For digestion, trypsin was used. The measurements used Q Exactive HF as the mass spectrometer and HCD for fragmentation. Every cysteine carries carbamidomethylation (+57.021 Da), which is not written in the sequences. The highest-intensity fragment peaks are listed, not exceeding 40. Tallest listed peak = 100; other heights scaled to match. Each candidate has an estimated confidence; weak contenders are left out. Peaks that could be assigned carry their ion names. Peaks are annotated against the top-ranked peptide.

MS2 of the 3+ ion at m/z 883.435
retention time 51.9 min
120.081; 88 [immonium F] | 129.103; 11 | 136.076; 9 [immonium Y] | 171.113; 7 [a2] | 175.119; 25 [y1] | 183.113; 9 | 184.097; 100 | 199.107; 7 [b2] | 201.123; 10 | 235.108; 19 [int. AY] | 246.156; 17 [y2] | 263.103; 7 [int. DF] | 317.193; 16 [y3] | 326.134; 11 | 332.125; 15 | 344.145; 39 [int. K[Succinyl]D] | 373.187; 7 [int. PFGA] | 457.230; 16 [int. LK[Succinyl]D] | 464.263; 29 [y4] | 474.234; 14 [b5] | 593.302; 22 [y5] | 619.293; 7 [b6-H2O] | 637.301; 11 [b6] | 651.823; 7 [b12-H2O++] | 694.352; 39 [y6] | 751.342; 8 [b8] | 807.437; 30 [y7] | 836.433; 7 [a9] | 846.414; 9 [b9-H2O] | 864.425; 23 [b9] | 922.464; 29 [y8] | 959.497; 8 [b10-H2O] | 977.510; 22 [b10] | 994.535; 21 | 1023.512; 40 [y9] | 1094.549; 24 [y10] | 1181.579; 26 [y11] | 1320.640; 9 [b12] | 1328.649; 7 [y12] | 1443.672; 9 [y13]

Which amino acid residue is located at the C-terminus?
R = arginine.

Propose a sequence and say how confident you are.
TPFGAYGGLLK[Succinyl]DFSATDLTEFAAR
ID confidence: 99%